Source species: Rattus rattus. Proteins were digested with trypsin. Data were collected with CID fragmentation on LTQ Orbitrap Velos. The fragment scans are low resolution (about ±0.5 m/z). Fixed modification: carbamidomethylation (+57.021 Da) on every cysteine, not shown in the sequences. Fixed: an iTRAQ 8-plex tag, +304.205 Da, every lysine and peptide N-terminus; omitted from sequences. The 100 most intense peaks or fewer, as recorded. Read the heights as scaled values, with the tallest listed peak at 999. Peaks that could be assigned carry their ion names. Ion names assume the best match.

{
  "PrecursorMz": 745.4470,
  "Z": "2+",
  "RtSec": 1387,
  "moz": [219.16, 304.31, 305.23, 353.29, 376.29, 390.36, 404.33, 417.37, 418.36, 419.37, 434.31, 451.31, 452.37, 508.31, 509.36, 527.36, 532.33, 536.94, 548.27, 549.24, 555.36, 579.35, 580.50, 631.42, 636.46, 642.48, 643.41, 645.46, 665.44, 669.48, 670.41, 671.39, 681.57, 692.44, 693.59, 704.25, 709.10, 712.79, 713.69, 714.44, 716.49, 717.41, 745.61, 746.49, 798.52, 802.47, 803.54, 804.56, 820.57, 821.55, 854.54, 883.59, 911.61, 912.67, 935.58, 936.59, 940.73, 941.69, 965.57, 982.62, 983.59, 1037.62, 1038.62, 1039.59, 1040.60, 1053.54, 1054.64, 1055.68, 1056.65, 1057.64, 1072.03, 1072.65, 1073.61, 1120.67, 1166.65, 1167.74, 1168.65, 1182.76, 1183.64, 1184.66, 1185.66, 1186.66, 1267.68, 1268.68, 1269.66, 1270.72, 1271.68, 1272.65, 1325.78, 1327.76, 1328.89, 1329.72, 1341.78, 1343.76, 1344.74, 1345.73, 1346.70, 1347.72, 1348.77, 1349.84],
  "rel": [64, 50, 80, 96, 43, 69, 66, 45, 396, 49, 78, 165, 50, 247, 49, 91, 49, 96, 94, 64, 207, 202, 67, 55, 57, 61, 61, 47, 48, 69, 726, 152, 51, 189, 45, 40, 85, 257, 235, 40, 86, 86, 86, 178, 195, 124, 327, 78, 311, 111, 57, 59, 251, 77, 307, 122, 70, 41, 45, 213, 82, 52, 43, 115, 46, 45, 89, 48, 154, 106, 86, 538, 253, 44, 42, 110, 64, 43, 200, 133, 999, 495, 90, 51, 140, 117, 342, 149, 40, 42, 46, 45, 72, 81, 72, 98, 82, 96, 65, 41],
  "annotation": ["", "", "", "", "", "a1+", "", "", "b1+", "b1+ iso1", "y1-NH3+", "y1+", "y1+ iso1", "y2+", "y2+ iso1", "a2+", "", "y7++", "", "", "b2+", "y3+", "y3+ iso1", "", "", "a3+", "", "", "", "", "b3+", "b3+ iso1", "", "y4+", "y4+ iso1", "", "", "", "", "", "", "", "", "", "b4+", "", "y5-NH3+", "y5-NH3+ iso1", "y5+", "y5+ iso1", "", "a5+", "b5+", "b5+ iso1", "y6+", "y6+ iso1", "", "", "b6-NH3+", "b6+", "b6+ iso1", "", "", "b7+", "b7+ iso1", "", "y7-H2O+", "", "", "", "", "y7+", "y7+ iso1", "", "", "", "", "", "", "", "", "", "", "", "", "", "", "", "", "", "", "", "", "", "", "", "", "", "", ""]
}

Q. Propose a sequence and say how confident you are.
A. LHDQLAGK [0.99]

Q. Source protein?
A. Phosphatidylethanolamine-binding protein 1 (Pebp1, P31044, Rattus norvegicus), residues 180 to 187.

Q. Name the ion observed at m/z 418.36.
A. mz=418.36; ion=b1+; description=the first residue (L), charge 1+

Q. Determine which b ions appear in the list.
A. b1, b2, b3, b4, b5, b6 and b7.

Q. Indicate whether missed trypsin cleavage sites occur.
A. Zero missed sites.